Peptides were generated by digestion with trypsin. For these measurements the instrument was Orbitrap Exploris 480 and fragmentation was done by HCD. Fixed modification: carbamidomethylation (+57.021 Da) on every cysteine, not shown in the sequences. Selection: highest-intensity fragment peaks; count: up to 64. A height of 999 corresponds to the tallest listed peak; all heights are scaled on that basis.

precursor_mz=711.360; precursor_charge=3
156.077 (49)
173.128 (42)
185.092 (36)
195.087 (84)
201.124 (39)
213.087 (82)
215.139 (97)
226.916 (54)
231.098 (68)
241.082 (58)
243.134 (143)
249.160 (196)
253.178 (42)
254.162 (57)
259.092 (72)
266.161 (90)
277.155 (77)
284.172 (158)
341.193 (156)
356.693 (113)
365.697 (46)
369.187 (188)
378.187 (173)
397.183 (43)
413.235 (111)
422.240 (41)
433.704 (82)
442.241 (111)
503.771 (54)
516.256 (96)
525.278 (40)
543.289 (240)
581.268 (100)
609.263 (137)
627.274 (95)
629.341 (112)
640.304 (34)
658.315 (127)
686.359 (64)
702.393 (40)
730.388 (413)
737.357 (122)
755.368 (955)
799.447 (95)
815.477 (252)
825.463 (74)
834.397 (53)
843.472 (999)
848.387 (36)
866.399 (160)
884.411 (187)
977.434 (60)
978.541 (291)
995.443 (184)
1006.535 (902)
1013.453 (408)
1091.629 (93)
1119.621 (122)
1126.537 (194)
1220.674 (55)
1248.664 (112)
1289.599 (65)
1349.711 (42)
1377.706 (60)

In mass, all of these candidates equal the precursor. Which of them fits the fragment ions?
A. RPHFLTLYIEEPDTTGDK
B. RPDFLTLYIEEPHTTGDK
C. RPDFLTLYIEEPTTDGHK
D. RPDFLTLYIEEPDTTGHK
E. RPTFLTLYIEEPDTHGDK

Candidate D, RPDFLTLYIEEPDTTGHK. Matched b and y ion counts: 1 for A, 20 for B, 22 for C, 24 for D and 1 for E.

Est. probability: 99%
Peak assignments: int PD-CO at 185.092, int GH at 195.087, int PD at 213.087, int LT at 215.139, int EE-CO at 231.098, int EE-H2O at 241.082, int IE at 243.134, int LY-CO at 249.160, b2 at 254.162, int EE at 259.092, y2-H2O at 266.161, int LY at 277.155, y2 at 284.172, y3 at 341.193, b6-H2O²⁺ at 356.693, b6²⁺ at 365.697, b3 at 369.187, y7²⁺ at 378.187, int TTGH at 397.183, b7-H2O²⁺ at 413.235, b7²⁺ at 422.240, y8-H2O²⁺ at 433.704, y4 at 442.241, b8²⁺ at 503.771, b4 at 516.256, y5-H2O at 525.278, y5 at 543.289, int PDTTGH at 609.263, b5 at 629.341, y6-H2O at 640.304, y6 at 658.315, a6 at 702.393, b6 at 730.388, y7-H2O at 737.357, y7 at 755.368, a7 at 815.477, b7-H2O at 825.463, b7 at 843.472, y8-H2O at 866.399, y8 at 884.411, a8 at 978.541, y9-H2O at 995.443, b8 at 1006.535, y9 at 1013.453, a9 at 1091.629, b9 at 1119.621, y10 at 1126.537, a10 at 1220.674, b10 at 1248.664, y11 at 1289.599, a11 at 1349.711, b11 at 1377.706